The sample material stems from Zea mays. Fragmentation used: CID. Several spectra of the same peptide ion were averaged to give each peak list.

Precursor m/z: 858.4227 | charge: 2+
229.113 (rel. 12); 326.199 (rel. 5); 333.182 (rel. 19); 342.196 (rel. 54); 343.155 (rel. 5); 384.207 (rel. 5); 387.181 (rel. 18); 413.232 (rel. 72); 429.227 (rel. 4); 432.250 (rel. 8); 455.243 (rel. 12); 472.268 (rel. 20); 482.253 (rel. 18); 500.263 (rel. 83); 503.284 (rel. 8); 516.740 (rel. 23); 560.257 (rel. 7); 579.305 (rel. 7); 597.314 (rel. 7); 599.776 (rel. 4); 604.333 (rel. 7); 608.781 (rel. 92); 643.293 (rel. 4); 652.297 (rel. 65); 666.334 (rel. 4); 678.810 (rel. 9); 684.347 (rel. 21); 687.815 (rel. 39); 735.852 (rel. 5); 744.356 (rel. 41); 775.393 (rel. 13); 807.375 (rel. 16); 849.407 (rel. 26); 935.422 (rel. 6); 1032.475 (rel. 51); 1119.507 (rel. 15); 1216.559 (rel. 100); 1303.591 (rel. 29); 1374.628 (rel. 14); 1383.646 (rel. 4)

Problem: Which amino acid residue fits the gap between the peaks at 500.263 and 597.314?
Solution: A residue mass of 97.053, that of proline (P), matches the observed gap of 97.051.

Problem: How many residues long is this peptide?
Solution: 17 residues in total.

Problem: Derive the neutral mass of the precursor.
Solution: The m/z less the proton mass (1.00728), all multiplied by 2, is 1714.831 Da.

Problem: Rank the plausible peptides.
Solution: DIIASPSPC(cam)GNTAVSAR (99%)

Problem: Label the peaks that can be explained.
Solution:
* 1216.559 = y12
* 608.781 = y12++
* 500.263 = b5
* 413.232 = b4
* 652.297 = y13++
* 342.196 = b3
* 1032.475 = y10
* 744.356 = y15++
* 687.815 = y14++
* 1303.591 = y13
* 849.407 = precursor-H2O++
* 516.740 = y10++
* 684.347 = b7
* 472.268 = a5
* 333.182 = y3
* 482.253 = b5-H2O
* 1119.507 = y11
* 1374.628 = y14
* 775.393 = y8
* 229.113 = b2
* 678.810 = y14-H2O++
* 432.250 = y4
* 503.284 = y5
* 604.333 = y6
* 597.314 = b6
* 560.257 = y11++
* 579.305 = b6-H2O
* 935.422 = y9
* 735.852 = y15-NH3++
* 343.155 = int. ASPS
* 643.293 = y13-H2O++
* 599.776 = y12-H2O++
* 666.334 = b7-H2O
* 1383.646 = b14

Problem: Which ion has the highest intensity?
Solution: Peak m/z 1216.559 -> y12: the last 12 residues (PSPCGNTAVSAR), charge 1+.

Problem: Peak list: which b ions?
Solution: b2, b3, b4, b5, b6, b7 and b14.

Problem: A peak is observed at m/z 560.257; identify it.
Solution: The signal at m/z 560.257 corresponds to y11++, namely the last 11 residues (SPCGNTAVSAR), charge 2+.

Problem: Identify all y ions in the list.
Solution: y3, y4, y5, y6, y8, y9, y10, y11, y12, y13, y14 and y15.